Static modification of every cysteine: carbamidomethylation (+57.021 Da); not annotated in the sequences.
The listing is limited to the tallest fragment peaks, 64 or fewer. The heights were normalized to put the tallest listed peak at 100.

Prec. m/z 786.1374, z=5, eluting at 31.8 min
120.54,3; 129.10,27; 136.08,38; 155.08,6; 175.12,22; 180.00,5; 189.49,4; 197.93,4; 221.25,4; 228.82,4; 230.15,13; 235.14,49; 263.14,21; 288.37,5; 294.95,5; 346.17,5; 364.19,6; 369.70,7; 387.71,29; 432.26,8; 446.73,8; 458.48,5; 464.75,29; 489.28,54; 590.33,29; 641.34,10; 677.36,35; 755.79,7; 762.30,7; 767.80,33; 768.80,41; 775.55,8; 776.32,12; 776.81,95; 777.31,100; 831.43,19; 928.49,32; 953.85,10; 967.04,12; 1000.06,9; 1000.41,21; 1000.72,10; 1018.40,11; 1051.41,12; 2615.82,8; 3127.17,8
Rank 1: YVTKPNSDDEDDGDEKEDDEEDKDDVPGPSTGGSLR selected as M+1
Chance of being right: 55%
Lower-ranked matches: YVTKPN[Deamidated]SDDEDDGDEKEDDEEDKDDVPGPSTGGSLR, 35%
Either deamidation, or the instrument picked a heavier isotope.
Species: Homo sapiens | Precursor neutral mass: 3925.651 Da (M+1 peak)
Peaks accounted for (first sequence):
| m/z | ion |
|---|---|
| 136.08 | imm(Y) |
| 155.08 | internal PG |
| 175.12 | y(1) |
| 230.15 | internal TK |
| 235.14 | a(2) |
| 263.14 | b(2) |
| 364.19 | b(3) |
| 387.71 | y(8)²⁺ |
| 432.26 | y(4) |
| 464.75 | y(10)²⁺ |
| 489.28 | y(5) |
| 590.33 | y(6) |
| 677.36 | y(7) |
| 767.80 | b(14)-NH3²⁺ |
| 776.32 | b(14)²⁺ |
| 831.43 | y(9) |
| 928.49 | y(10) |
| 967.04 | b(25)³⁺ |
| 1000.06 | b(26)³⁺ |
| 1000.41 | b(26)³⁺ isotope |
| 1018.40 | b(18)-NH3²⁺ |
| 1051.41 | b(28)³⁺ |

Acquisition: The biological material was derived from Homo sapiens. Enzyme: trypsin. Tandem mass spectra were obtained by HCD.